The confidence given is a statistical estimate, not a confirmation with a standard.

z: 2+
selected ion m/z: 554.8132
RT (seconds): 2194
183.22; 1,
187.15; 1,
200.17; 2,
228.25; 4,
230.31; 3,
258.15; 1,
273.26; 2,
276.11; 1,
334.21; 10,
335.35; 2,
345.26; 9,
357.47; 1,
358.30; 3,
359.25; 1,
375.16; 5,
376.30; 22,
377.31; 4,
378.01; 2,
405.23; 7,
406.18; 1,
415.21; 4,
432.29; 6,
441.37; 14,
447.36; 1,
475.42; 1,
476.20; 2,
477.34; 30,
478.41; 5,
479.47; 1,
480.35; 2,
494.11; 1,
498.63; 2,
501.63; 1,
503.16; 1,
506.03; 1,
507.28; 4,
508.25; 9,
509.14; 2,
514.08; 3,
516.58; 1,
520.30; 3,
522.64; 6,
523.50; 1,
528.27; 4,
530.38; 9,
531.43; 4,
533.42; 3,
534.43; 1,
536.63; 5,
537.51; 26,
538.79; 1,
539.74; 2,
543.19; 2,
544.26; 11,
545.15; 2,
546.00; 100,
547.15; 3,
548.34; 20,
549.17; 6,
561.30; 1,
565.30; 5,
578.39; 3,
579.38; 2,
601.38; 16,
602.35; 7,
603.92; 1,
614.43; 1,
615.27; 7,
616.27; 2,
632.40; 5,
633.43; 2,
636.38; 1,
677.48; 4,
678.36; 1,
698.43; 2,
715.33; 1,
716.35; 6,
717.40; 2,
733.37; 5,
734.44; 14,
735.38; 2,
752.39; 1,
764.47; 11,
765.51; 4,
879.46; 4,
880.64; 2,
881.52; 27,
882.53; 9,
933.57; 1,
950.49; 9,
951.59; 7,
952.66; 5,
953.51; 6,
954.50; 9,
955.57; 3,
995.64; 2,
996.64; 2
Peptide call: QVFGEATK[TMT6plex]
Conf.: 99%
Molecular formula: C47[13C]4H82N11[15N]O15
Theoretical neutral mass: 1107.6127 Da
Mass error: -0.8 ppm
Explained intensity: 56%
Backbone bonds with an ion: 6 of 7
Source protein: Cathepsin D (CTSD, P07339)
Observed mass: 1107.612 Da
Order taken from the database: Q1-V2
Peak labels: 228.25 is b2, 375.16 is b3, 376.30 is y1, 377.31 is y1 isotope, 415.21 is b4-NH3, 432.29 is b4, 441.37 is y6²⁺, 477.34 is y2, 478.41 is y2 isotope, 530.38 is y3-H2O, 544.26 is b5-NH3, 545.15 is b5-NH3 isotope, 546.00 is parent-H2O²⁺, 548.34 is y3, 549.17 is y3 isotope, 615.27 is b6-NH3, 616.27 is b6-NH3 isotope, 632.40 is b6, 633.43 is b6 isotope, 677.48 is y4, 678.36 is y4 isotope, 733.37 is b7, 734.44 is y5, 735.38 is y5 isotope, 881.52 is y6, 882.53 is y6 isotope

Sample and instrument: Sample species: Homo sapiens. Conditions of this sample: material: GFP-trap pulldown from cultured cells; treatment: GFP-trap pull-down; method: TMT 10plex, high-pH fractionated, SPS-MS3, Proteome Discoverer result file. Digestion: trypsin. For these spectra the fragmentation method was CID. The fragment scans are low resolution (about ±0.5 m/z).